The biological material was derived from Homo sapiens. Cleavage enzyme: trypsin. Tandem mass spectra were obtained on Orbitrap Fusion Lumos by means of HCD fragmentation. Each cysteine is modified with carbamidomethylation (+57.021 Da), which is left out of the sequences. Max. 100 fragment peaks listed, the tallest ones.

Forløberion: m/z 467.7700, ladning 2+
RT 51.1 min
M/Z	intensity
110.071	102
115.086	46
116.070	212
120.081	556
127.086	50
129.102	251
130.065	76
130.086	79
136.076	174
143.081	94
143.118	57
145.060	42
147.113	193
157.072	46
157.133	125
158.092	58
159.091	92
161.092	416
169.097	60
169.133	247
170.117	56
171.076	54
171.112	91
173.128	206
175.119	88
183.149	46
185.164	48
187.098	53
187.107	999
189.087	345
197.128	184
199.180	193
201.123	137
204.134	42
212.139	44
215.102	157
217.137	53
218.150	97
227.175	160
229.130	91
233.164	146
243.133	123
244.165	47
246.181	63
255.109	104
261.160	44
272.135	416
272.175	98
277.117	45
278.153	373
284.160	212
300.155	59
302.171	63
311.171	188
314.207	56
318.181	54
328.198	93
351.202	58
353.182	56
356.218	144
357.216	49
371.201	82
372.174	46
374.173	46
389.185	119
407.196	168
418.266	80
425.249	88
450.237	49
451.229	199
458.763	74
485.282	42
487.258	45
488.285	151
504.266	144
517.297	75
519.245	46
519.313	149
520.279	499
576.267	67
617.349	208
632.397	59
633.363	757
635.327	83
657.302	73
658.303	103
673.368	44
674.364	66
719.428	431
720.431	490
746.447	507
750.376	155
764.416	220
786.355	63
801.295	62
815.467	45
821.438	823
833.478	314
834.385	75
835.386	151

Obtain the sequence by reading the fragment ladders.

Taking the precursor at m/z 467.7700 with its charge of 2+, we get a neutral mass of 933.525 Da.

y series, C-terminal residue first, counted from water plus a proton (19.018):
y1 147.113: +128.095 = K
y2 278.153: +131.040 = M
y3 407.196: +129.043 = E
y4 520.279: +113.083 = L/I
y5 633.363: +113.084 = L/I
y6 746.447: +113.084 = L/I
y7 833.478: +87.031 = S
Last y ion to whole peptide (MH+): 101.05 = T

Beginning at a proton (1.007), read the b ions from the N-terminus:
b2 189.087: +188.080 = a gap that could be G + M, or S + T
b3 302.171: +113.084 = L/I

Peptide match TSIILEMK; calc. mass 933.521 Da. These steps cannot tell L from I.

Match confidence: 0.99
Peak identities: y1-H2O (129.10) | y1-NH3 (130.09) | y1 (147.11) | a2 (161.09) | b2-H2O (171.08) | b2 (189.09) | y2 (278.15) | b3-H2O (284.16) | b3 (302.17) | int. SII (314.21) | int. ILE (356.22) | int. LEM (374.17) | y3-H2O (389.19) | y3 (407.20) | parent-H2O++ (458.76) | int. ILEM (487.26) | y4 (520.28) | y5 (633.36) | y6 (746.45) | y7-H2O (815.47) | y7 (833.48)